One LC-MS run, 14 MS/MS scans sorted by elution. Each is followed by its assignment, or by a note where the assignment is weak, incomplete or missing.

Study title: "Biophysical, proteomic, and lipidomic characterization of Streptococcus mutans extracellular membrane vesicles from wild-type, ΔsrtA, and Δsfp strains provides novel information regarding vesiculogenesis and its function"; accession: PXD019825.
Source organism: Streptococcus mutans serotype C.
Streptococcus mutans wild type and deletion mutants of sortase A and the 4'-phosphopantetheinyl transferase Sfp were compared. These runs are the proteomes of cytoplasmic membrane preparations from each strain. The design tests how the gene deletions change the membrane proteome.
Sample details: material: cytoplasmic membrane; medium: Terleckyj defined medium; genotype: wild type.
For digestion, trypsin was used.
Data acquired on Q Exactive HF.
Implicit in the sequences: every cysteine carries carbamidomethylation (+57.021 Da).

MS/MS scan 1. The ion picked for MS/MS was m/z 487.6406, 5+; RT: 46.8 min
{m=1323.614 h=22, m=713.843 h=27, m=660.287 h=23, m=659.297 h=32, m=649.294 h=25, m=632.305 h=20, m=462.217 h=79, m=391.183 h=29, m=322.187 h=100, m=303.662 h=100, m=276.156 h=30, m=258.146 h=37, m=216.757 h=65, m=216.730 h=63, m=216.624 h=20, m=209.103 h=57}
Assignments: 276.156 = y2 +EK; 391.183 = y3 +D; 462.217 = y4 +A; 322.187 = b3 +IAH; 649.294 = b6 +PDD; 632.305 = b11^2; 713.843 = b12^2 +Y; 258.146 = y2-18; 659.297 = y6-18; 660.287 = y6-17; 209.103 = int AH
Best candidate: IAHPDDVKSHYYFAINTADEK
Chance of being right: 90%
Also possible: none in contention
PTMs: none
Elemental formula: C110H160N28O35
Backbone bonds with an ion: 7 of 20
Order not fixed by the main ion series: I1-H3, P4-D6, V7-Y11, F13-T17, E20-K21

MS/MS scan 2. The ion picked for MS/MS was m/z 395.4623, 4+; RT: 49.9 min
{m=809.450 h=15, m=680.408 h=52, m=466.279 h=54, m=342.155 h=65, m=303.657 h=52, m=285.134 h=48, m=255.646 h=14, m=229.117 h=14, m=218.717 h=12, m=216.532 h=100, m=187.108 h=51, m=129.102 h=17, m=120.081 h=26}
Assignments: 466.279 = y3 +YRK; 680.408 = y5 +TI; 809.450 = y6 +E; 285.134 = b2 +FH; 342.155 = b3 +G; 129.102 = y1-18; 229.117 = int VE; 120.081 = Imm-F
Best candidate: FHGLTDVETIYRK
Chance of being right: 90%
Also possible: none in contention
PTMs: none
Elemental formula: C72H111N19O21
Backbone bonds with an ion: 5 of 12
Order not fixed by the main ion series: F1-H2, L4-V7, T9-I10, Y11-K13

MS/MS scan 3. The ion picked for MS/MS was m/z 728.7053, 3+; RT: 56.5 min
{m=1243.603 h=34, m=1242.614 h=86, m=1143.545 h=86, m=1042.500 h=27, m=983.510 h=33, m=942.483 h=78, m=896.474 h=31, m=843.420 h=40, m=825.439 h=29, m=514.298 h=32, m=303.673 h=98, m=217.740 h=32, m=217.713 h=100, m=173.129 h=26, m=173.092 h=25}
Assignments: 825.439 = y7; 896.474 = y8 +A; 983.510 = y9 +S; 1143.545 = y10 +C; 1242.614 = y11 +V; 843.420 = b9; 942.483 = b10 +V; 173.092 = int TA
Best candidate: KTAEAGLDGVVCSAHEVEAIK
Chance of being right: 90%
Also possible: none in contention
PTMs: only the fixed ones
Elemental formula: C92H154N26O33S
Backbone bonds with an ion: 6 of 20
Order not fixed by the main ion series: K1-G9, H15-K21

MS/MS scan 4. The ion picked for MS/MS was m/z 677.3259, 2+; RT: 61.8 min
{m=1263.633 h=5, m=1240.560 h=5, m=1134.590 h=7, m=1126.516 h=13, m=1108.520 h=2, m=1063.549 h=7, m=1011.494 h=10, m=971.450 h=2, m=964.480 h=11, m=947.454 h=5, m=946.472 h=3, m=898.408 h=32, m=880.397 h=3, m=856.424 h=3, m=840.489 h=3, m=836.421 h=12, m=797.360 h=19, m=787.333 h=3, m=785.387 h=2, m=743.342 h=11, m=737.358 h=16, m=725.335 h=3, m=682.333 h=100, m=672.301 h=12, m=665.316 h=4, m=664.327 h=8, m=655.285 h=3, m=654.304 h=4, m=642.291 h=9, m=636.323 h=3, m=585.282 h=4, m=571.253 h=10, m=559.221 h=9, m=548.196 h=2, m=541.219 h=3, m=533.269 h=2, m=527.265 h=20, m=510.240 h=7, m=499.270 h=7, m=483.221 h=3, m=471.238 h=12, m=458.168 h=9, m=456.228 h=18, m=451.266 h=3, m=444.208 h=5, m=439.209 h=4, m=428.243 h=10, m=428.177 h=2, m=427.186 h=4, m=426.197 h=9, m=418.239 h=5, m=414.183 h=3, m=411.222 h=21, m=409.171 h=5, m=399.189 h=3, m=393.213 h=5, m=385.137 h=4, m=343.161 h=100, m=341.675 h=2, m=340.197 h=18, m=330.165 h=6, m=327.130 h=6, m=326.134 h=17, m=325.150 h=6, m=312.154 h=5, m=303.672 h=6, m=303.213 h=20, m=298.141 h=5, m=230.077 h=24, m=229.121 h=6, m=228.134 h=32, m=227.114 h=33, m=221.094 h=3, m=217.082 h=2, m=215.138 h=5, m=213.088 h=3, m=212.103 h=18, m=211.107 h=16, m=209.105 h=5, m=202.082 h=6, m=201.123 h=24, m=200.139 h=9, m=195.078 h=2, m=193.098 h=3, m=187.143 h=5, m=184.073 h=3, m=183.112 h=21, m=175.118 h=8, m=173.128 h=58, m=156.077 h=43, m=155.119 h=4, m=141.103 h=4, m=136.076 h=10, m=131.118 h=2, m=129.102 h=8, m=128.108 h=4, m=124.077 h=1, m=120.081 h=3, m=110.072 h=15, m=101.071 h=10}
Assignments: 175.118 = y1 +R; 303.213 = y2 +K; 418.239 = y3 +D; 533.269 = y4 +D; 217.082 = b2 +SE; 444.208 = b4 +NI; 426.197 = b4-18; 427.186 = b4-17; 120.081 = Imm-F
Best candidate: SENIFVMDDKR
Chance of being right: 90%
Also possible: none in contention
PTMs: none
Elemental formula: C57H92N16O20S
Backbone bonds with an ion: 6 of 10
Order not fixed by the main ion series: S1-E2, N3-I4, F5-M7

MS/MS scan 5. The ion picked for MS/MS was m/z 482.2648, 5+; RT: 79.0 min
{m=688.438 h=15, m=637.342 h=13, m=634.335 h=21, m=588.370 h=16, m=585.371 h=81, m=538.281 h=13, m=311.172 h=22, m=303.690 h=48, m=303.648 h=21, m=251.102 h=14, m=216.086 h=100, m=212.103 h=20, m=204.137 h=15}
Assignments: 585.371 = y5; 538.281 = b5; 637.342 = b6 +V; 311.172 = int PNV
Best candidate: VPGFHVVKPEGAFYFFPNVKK
Chance of being right: 60%
Also possible: none in contention

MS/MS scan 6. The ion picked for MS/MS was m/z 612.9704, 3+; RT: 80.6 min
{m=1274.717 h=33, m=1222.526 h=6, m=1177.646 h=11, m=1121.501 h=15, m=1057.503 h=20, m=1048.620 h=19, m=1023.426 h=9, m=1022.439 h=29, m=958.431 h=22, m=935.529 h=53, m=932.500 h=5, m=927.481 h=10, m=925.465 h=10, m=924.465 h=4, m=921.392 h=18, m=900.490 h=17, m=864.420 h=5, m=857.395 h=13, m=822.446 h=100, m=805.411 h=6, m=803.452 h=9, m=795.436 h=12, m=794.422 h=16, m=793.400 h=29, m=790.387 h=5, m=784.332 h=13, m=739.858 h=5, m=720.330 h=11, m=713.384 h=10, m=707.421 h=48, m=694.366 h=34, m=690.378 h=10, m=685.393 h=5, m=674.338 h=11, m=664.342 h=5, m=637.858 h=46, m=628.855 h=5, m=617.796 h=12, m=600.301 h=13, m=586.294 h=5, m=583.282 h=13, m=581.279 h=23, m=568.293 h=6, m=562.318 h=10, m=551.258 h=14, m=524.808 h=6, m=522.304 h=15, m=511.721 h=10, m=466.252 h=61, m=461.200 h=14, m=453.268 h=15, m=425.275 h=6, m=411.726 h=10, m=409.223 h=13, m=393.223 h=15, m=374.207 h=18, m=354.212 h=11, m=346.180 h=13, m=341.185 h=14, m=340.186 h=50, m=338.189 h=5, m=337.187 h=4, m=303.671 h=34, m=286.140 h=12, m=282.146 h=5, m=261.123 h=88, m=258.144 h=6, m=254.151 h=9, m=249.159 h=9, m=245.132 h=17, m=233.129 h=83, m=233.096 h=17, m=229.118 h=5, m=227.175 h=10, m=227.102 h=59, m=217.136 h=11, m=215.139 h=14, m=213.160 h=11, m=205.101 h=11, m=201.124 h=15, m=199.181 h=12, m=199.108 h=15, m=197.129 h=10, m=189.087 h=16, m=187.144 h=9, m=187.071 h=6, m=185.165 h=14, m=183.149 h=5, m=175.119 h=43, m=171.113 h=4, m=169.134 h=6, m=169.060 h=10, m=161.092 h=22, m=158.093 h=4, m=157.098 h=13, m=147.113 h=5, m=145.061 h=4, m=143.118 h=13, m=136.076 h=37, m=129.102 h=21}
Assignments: 175.119 = y1 +R; 393.223 = y3 +FA; 784.332 = y6 +EM(+15.99)D; 921.392 = y7 +H; 461.200 = y7^2; 1022.439 = y8 +T; 511.721 = y8^2; 1121.501 = y9 +V; 617.796 = y10^2 +I; 674.338 = y11^2 +L; 739.858 = y12^2 +M; 790.387 = y13^2 +T; 145.061 = b2 +SG; 258.144 = b3 +L; 158.093 = y1-17; 720.330 = y6-64; 857.395 = y7-64; 1057.503 = y9-64; 341.185 = b4-18
Best candidate: SGLTMLIVTHEM(+15.99)DFAR
Chance of being right: 90%
Also possible: none in contention
PTMs: oxidation on M12
Elemental formula: C79H129N21O25S2
Backbone bonds with an ion: 11 of 15
Order not fixed by the main ion series: S1-G2, E11-D13, F14-A15

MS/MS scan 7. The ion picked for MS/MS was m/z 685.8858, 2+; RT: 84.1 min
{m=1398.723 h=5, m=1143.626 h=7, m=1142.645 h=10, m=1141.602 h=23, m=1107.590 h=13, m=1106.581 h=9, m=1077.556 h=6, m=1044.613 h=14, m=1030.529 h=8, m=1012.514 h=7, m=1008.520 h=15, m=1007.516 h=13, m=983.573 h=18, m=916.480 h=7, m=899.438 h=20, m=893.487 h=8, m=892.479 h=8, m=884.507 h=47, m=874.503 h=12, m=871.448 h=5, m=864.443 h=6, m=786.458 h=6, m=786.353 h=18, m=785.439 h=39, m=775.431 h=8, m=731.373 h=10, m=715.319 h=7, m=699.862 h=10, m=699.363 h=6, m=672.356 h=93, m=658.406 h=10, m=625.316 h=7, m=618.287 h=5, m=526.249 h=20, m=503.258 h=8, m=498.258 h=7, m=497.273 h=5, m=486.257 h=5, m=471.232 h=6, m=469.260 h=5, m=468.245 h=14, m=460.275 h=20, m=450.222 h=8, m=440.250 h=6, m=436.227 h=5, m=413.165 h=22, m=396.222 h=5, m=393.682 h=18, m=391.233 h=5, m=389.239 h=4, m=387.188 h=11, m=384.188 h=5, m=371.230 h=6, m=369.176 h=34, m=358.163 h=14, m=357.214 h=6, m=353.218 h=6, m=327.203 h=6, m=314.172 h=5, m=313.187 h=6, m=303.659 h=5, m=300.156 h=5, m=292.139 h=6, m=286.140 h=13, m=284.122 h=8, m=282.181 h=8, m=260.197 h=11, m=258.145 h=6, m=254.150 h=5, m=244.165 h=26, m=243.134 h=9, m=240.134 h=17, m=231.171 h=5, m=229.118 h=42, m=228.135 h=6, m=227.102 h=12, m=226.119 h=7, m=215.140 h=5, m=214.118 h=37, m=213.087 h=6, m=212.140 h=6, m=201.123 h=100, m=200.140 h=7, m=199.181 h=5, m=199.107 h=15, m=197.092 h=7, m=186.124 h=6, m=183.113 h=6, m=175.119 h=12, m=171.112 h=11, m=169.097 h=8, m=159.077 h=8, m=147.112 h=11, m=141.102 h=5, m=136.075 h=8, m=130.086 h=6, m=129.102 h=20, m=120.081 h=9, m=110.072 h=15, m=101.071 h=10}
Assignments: 147.112 = y1 +K; 244.165 = y2 +P; 391.233 = y3 +F; 775.431 = y7; 874.503 = y8 +V; 1044.613 = y10 +GI; 199.107 = b2 +TP; 384.188 = b4 +QG; 497.273 = b5 +I; 129.102 = y1-18; 130.086 = y1-17; 892.479 = b9-17; 171.112 = a2; 101.071 = Imm-Q; 120.081 = Imm-F; 893.487 = b9-17 iso1
Best candidate: TPQGIVAEIAFPK
Chance of being right: 90%
Also possible: none in contention
PTMs: none
Elemental formula: C64H103N15O18
Backbone bonds with an ion: 8 of 12
Order not fixed by the main ion series: T1-P2, A7-A10
Probably mixed in: DIGTVVLPDAELK, charge 2, m/z 685.38; its peaks: 229.118 = b2; 260.197 = y2; 286.140 = b3; 387.188 = b4; 389.239 = y3; 460.275 = y4; 486.257 = b5; 672.356 = y6; 785.439 = y7; 884.507 = y8; 983.573 = y9

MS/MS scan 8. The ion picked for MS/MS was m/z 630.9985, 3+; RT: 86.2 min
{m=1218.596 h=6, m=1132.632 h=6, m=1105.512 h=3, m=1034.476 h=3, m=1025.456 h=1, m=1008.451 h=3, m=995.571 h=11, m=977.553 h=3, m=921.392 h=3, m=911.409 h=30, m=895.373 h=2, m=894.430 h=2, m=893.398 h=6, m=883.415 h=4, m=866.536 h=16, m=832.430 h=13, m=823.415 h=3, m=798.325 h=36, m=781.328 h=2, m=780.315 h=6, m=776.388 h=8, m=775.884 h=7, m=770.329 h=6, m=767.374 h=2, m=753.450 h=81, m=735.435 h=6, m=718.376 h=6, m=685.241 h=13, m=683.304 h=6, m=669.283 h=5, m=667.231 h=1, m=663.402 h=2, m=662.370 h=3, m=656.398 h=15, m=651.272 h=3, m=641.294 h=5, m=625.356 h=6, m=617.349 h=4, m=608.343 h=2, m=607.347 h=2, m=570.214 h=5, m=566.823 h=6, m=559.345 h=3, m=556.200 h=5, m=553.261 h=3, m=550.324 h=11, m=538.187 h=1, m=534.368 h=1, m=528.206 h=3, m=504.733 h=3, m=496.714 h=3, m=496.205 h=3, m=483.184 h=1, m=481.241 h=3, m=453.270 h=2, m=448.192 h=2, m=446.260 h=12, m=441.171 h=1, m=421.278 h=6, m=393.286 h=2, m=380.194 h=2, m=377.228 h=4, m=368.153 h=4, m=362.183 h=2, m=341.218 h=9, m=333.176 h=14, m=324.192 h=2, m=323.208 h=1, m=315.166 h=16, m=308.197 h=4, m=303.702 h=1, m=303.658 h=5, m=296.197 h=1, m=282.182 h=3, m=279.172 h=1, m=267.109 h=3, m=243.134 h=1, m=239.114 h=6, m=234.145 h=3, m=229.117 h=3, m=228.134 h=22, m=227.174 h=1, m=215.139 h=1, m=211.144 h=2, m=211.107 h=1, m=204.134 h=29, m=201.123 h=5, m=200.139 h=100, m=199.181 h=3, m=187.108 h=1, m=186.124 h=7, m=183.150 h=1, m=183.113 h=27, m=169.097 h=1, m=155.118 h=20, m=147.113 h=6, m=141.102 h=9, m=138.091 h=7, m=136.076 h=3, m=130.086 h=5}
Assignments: 147.113 = y1 +K; 204.134 = y2 +G; 333.176 = y3 +E; 446.260 = y4 +L; 559.345 = y5 +L; 656.398 = y6 +P; 753.450 = y7 +P; 377.228 = y7^2; 866.536 = y8 +L; 995.571 = y9 +E; 1132.632 = y10 +H; 566.823 = y10^2; 617.349 = y11^2 +T; 718.376 = y13^2 +SD; 775.884 = y14^2 +D; 832.430 = y15^2 +L; 228.134 = b2 +NL; 341.218 = b3 +L; 1025.456 = b9; 130.086 = y1-17; 186.124 = y2-18; 187.108 = y2-17; 315.166 = y3-18; 735.435 = y7-18; 608.343 = y11-18^2; 767.374 = y14-17^2; 823.415 = y15-18^2; 211.107 = b2-17; 323.208 = b3-18; 324.192 = b3-17; 200.139 = a2; 183.150 = int LP-28; 199.181 = int LL-28; 201.123 = int LD-28; 211.144 = int LP; 215.139 = int EL-28; 227.174 = int LL; 229.117 = int LD; 239.114 = int TH; 243.134 = int EL; 267.109 = int HE; 308.197 = int LPP; 362.183 = int HEL-18; 368.153 = int THE; 380.194 = int HEL; 421.278 = int LPPL; 441.171 = int SDTH; 453.270 = int PLLE; 481.241 = int THEL; 483.184 = int DTHE; 550.324 = int PPLLE; 607.347 = int PPLLEG; 776.388 = y14^2 iso1
Best candidate: NLLDSDTHELPPLLEGK
Chance of being right: 99%
Also possible: none in contention
PTMs: none
Elemental formula: C83H135N21O29
Backbone bonds with an ion: 14 of 16
Order not fixed by the main ion series: N1-L2, S5-D6

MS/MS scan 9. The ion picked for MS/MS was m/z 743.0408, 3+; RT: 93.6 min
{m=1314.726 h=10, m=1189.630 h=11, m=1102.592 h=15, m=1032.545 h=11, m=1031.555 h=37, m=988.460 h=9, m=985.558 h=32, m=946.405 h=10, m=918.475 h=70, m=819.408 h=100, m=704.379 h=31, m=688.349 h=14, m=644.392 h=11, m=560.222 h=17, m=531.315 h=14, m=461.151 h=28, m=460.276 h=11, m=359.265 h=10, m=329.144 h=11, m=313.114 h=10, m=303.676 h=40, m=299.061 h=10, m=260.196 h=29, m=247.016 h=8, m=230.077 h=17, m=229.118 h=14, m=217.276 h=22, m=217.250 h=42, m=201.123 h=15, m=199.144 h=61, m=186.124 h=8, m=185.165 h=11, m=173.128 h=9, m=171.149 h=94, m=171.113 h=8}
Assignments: 260.196 = y2 +IK; 359.265 = y3 +V; 704.379 = y6 +SEE; 819.408 = y7 +D; 918.475 = y8 +V; 1031.555 = y9 +L; 1102.592 = y10 +A; 1189.630 = y11 +S; 199.144 = b2 +VV; 171.149 = a2; 171.113 = int VA; 201.123 = int EV-28; 229.118 = int EV; 461.151 = int DSEE
Best candidate: VVAGGTYFNESALVDSEEVIK
Chance of being right: 90%
Also possible: none in contention
PTMs: none
Elemental formula: C99H155N23O35
Backbone bonds with an ion: 9 of 20
Order not fixed by the main ion series: A3-E10, S16-E18, I20-K21

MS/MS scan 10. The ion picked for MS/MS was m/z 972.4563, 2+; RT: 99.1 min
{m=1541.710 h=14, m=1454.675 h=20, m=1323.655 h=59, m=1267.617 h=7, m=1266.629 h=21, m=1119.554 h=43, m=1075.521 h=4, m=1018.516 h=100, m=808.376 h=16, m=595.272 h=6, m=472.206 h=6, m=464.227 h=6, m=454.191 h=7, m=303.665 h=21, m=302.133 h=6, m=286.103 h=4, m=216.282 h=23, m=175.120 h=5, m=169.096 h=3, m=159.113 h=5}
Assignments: 175.120 = y1 +R; 464.227 = y4 +MGT; 595.272 = y5 +M; 808.376 = y8 +GGV; 1018.516 = y10 +PL; 1119.554 = y11 +T; 1266.629 = y12 +F; 1323.655 = y13 +G; 1454.675 = y14 +M; 1541.710 = y15 +S; 302.133 = b3 +SVD; 169.096 = b2-18; 472.206 = b5-18; 159.113 = a2
Best candidate: SVDTSMGFTPLGGVMMGTR
Chance of being right: 99%
Also possible: none in contention
PTMs: none
Elemental formula: C81H134N22O27S3
Backbone bonds with an ion: 11 of 18
Order not fixed by the main ion series: S1-D3, P10-L11, G12-V14, M16-T18

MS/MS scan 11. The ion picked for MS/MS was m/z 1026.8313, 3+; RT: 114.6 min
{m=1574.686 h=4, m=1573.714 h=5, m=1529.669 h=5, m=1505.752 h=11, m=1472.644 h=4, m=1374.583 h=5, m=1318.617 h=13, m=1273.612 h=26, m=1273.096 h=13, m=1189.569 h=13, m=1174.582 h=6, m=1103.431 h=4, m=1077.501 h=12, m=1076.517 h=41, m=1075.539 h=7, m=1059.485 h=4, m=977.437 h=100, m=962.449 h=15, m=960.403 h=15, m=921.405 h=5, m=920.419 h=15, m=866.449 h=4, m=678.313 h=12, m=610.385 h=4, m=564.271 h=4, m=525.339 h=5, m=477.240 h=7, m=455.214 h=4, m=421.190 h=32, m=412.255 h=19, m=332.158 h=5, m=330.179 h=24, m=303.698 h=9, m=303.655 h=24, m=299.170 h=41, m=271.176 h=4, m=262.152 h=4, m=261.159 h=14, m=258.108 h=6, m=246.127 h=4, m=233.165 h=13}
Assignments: 262.152 = y2 +SR; 477.240 = y4 +SQ; 564.271 = y5 +S; 678.313 = y6 +N; 920.419 = y8 +NQ; 977.437 = y9 +G; 1076.517 = y10 +V; 1189.569 = y11 +L; 1318.617 = y12 +E; 299.170 = b3 +ANI; 412.255 = b4 +I; 525.339 = b5 +I; 960.403 = y9-17; 1059.485 = y10-17; 866.449 = b8-18; 271.176 = a3; 258.108 = int QE
Best candidate: ANIIIEETINGVDSYQELVGNQNSSQSR
Chance of being right: 90%
Also possible: none in contention
PTMs: none
Elemental formula: C128H208N38O50
Backbone bonds with an ion: 12 of 27
Order not fixed by the main ion series: A1-I3, E6-Q16, N21-Q22, S25-Q26, S27-R28

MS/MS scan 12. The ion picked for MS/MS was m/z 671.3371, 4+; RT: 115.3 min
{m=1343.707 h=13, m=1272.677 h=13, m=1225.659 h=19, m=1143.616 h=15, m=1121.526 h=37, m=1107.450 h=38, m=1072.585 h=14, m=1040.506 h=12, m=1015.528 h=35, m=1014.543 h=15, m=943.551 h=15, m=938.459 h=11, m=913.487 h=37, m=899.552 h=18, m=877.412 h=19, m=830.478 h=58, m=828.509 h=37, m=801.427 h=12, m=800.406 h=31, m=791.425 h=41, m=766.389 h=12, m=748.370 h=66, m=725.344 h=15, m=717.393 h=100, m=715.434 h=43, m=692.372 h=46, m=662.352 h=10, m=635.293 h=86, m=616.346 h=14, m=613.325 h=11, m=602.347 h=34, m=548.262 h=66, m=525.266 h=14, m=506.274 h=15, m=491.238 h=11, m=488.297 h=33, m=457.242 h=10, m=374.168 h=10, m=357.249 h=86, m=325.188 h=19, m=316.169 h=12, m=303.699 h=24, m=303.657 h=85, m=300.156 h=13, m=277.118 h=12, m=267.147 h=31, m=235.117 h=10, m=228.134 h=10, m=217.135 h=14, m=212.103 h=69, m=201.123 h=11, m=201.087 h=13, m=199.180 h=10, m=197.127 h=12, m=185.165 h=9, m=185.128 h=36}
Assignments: 491.238 = y4; 548.262 = y5 +G; 635.293 = y6 +S; 748.370 = y7 +L; 877.412 = y8 +E; 1121.526 = y10 +PF; 185.128 = b2 +LA; 316.169 = b3 +M; 801.427 = b8; 1040.506 = y18-18^2; 1015.528 = b18-18^2; 374.168 = int PFE
Best candidate: LAMVGISEELFEKNPFELSGGQMR
Chance of being right: 90%
Also possible: none in contention
PTMs: none
Elemental formula: C118H188N30O37S2
Backbone bonds with an ion: 9 of 23
Order not fixed by the main ion series: L1-A2, V4-E8, E9-N14, P15-F16, G21-R24

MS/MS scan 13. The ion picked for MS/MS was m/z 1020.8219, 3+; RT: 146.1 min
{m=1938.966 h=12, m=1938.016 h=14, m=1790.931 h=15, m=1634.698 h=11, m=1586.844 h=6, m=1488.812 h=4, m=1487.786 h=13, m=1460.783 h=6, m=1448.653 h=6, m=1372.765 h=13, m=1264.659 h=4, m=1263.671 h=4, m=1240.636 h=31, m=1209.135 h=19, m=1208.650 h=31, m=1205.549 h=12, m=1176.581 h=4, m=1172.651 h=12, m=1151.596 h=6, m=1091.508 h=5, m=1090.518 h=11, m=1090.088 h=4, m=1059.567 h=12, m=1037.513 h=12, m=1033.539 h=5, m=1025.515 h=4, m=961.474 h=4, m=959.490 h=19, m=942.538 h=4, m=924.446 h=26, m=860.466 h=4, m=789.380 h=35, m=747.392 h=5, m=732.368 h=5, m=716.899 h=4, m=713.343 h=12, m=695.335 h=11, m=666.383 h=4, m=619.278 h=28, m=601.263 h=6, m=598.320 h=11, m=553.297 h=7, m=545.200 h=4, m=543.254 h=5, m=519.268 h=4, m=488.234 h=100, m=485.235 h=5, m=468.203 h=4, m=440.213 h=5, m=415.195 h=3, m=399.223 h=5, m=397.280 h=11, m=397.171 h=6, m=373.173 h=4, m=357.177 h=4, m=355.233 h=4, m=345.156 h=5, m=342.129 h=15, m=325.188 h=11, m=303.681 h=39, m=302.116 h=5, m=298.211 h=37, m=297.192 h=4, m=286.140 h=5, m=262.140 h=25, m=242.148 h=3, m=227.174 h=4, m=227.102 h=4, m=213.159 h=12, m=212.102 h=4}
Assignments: 262.140 = y2 +DK; 488.234 = y4 +PE; 619.278 = y5 +M; 732.368 = y6 +L; 789.380 = y7 +G; 959.490 = y9 +GI; 1090.518 = y10 +M; 1205.549 = y11 +D; 1448.653 = y13 +GW; 1634.698 = y15 +GE; 485.235 = b5; 598.320 = b6 +I; 713.343 = b7 +D; 924.446 = b9 +PN; 1037.513 = b10 +I; 1263.671 = b12 +LL; 373.173 = y3-18; 601.263 = y5-18; 397.171 = b4-17; 468.203 = b5-17; 695.335 = b7-18; 212.102 = int PN; 227.102 = int PE; 227.174 = int IL; 286.140 = int AVD; 302.116 = int WD; 325.188 = int PNI; 342.129 = int PED; 357.177 = int AVDA; 399.223 = int VDAI; 440.213 = int IDPN
Best candidate: QAVDAIDPNILLYGEGWDMGIGLMPEDK
Chance of being right: 90%
Also possible: none in contention
PTMs: none
Elemental formula: C136H210N32O44S2
Backbone bonds with an ion: 16 of 27
Order not fixed by the main ion series: Q1-A5, P8-N9, G14-E15, G16-W17, G20-I21, P25-E26, D27-K28

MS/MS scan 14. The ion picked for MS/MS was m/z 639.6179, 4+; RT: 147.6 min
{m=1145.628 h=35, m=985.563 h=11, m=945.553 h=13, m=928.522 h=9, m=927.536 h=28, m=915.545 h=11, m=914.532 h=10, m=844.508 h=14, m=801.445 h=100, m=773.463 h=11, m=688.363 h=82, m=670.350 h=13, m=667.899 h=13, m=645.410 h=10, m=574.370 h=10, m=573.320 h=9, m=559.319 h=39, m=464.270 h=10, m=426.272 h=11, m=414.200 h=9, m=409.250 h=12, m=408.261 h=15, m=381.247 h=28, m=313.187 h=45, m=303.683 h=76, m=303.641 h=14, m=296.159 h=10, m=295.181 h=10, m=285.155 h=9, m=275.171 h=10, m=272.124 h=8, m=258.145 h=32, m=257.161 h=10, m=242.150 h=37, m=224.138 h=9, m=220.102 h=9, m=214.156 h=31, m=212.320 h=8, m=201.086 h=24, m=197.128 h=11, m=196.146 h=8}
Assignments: 275.171 = y2 +QK; 559.319 = y5 +NGI; 688.363 = y6 +E; 801.445 = y7 +L; 914.532 = y8 +L; 985.563 = y9 +A; 242.150 = b2 +QI; 313.187 = b3 +A; 426.272 = b4 +I; 257.161 = y2-18; 258.145 = y2-17; 670.350 = y6-18; 224.138 = b2-18; 295.181 = b3-18; 296.159 = b3-17; 408.261 = b4-18; 214.156 = a2; 201.086 = int AE; 272.124 = int AEA; 285.155 = int NGI; 414.200 = int LENG; 574.370 = int PILHI; 645.410 = int PILHIA
Best candidate: QIAIPILHIAQATAEALLENGIQK
Chance of being right: 45%
Also possible: QIAIPILHIAQATAEAILENGIQK (confidence 45%)